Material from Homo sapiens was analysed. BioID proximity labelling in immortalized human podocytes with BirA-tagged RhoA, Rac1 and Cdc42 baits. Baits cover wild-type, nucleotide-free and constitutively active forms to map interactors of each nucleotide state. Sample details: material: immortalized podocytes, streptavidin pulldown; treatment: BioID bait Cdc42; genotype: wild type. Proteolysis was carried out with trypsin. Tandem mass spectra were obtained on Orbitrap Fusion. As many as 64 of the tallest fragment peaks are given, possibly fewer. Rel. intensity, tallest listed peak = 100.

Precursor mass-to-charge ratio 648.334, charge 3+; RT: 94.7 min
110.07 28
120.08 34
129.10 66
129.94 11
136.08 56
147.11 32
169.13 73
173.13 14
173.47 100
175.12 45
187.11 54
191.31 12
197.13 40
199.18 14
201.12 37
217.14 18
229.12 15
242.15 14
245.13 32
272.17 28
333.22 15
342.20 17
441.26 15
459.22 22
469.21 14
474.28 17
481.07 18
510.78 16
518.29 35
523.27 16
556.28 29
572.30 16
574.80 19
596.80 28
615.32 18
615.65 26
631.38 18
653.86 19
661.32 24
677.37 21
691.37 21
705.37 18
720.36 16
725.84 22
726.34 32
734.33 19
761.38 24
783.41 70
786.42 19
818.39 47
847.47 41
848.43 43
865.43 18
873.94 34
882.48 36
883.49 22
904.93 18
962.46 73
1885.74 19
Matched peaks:
ion	m/z
y1 +K	147.11
y4 +GK[Carboxymethyl]Q	518.29
y6 +NE	761.38
y7 +S	848.43
y8 +N	962.46
y15 2+	873.94
y16 3+ +P	615.32
b2 +VP	197.13
b4 +PF	441.26
b8	882.48
y1-H2O	129.10
y15-NH3 2+	865.43
a2	169.13
int PFVD	459.22
int PPFVD	556.28
Imm-F	120.08
y16 3+ isotope	615.65
Putative IDs:
#1 VPPFVDLNVNSNEGK[Carboxymethyl]QK | moderate, 70%